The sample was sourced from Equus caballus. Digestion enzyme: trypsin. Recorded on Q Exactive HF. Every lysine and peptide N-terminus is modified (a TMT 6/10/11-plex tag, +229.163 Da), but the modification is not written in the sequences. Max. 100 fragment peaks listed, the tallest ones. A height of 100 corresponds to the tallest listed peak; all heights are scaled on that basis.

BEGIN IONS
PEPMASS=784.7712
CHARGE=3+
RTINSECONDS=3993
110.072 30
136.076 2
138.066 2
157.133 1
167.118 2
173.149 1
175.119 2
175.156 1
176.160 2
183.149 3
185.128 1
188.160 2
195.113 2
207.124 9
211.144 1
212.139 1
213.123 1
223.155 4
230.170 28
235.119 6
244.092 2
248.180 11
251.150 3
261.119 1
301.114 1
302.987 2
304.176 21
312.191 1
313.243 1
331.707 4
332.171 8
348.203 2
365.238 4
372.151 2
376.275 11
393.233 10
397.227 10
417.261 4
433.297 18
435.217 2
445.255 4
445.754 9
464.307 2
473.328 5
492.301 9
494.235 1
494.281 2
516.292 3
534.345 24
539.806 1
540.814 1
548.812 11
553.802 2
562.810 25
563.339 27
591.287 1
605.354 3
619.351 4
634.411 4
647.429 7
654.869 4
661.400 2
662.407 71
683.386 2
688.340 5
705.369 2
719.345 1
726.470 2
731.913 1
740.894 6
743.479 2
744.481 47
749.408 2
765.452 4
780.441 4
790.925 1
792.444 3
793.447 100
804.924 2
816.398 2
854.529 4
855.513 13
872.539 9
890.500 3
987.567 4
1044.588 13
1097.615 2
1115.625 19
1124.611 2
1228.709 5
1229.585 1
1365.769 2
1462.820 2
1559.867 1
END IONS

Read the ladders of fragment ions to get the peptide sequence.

The precursor at m/z 784.7712, charge 3+, has a neutral mass of 2351.292 Da.

y ions: C-terminus first, starting mass water plus a proton (19.018):
y1 376.275: +357.257 = K(+229.16)
y2 433.297: +57.022 = G
y3 534.345: +101.048 = T
y4 647.429: +113.084 = L/I
y5 744.481: +97.052 = P
y6 872.539: +128.058 = Q
y8 1044.588: +172.049 = a gap consistent with D + G
y9 1115.625: +71.037 = A
y10 1228.709: +113.084 = L/I
y12 1462.820: +234.111 = a gap consistent with A + Y, or F + S, or H + P
y13 1559.867: +97.047 = P
Whole peptide (MH+) minus the last y ion: 792.43 = a stretch that the mass alone does not identify

Take a proton (1.007) as the start and read the b series from the N-terminus:
b1 393.233: +392.226 = Y with the terminal +229.16
b2 492.301: +99.068 = V
b3 563.339: +71.038 = A
b4 662.407: +99.068 = V
b5 793.447: +131.040 = M
b6 890.500: +97.053 = P
b8 1124.611: +234.111 = a gap consistent with A + Y, or F + S, or H + P

These steps get as far as YVAVMP<234.111>LA<172.049>QPLTGK, leaving the gaps open. L is written for L/I.

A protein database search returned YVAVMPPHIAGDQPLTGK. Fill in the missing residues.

The gap of 234.111 is PH, calculated 234.112.
The gap of 172.049 is GD, calculated 172.048.
The whole peptide comes to 2351.308 Da, against 2351.292 measured.

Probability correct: 0.99
Peaks accounted for:
b5	793.447
b4	662.407
y5	744.481
immonium H	110.072
tag ion	230.170
b3	563.339
b8++	562.810
y3	534.345
y9	1115.625
y2	433.297
y6-NH3	855.513
y8	1044.588
y1	376.275
b1	393.233
int. PH-CO	207.124
b2	492.301
y6	872.539
int. PPH	332.171
y4	647.429
int. PH	235.119
b12++	740.894
y10	1228.709
y13++	780.441
a5	765.452
a4	634.411
int. PPHI	445.255
b9++	619.351
b10++	654.869
int. HI-CO	223.155
a1	365.238
y6-H2O	854.529
int. HI	251.150
int. PL-CO	183.149
int. PPHIA	516.292
b6	890.500
b13++	804.924
int. PP	195.113
b8	1124.611
b11++	683.386
y12	1462.820
int. PP-CO	167.118
int. AGDQ	372.151
y9-H2O	1097.615
y5-H2O	726.470
int. DQ	244.092
b8-H2O++	553.802
immonium Y	136.076
int. PHI	348.203
a2	464.307
int. IA-CO	157.133
int. IA	185.128
int. PL	211.144
y12++	731.913
int. GDQ	301.114
int. PHIAGD	591.287
y13	1559.867
int. PLT	312.191